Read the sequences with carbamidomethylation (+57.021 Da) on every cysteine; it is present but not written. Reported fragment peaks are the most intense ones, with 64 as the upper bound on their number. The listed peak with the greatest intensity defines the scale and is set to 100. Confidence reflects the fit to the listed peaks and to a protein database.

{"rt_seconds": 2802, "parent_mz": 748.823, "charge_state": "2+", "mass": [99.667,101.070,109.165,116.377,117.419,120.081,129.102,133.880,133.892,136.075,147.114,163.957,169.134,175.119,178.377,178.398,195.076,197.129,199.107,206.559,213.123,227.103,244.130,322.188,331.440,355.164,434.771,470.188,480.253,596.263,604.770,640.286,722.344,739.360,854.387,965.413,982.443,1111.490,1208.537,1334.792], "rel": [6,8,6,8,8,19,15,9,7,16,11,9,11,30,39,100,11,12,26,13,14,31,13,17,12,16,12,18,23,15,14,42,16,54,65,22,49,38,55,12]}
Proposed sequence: SSNPEQDVCSAFR, confident, 99%
Modifications: only the fixed ones | Matched intensity: 60% | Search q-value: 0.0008 | Protein: Serine protease inhibitor Kazal-type 5 (SPINK5, Q9NQ38) | Residues: 153-165 | Taxon: Homo sapiens | Order not fixed by the main ion series: S1-N3, S10-A11
Labelled peaks: imm(Q) (101.070); imm(F) (120.081); y1 (175.119); int(PE-CO) (199.107); int(PE) (227.103); y2 (322.188); int(PEQ) (355.164); int(PEQD) (470.188); y4 (480.253); y10-NH3 2+ (596.263); y10 2+ (604.770); y5 (640.286); y6 (739.360); y7 (854.387); y8-NH3 (965.413); y8 (982.443); y9 (1111.490); y10 (1208.537)

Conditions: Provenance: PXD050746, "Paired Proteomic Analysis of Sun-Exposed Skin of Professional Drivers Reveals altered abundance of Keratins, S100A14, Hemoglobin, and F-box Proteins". The material is from Homo sapiens. Recorded for this sample: material: facial skin (microdermabrasion sample). Digestion was done with trypsin. Instrument = Orbitrap Fusion Lumos; fragmentation = HCD.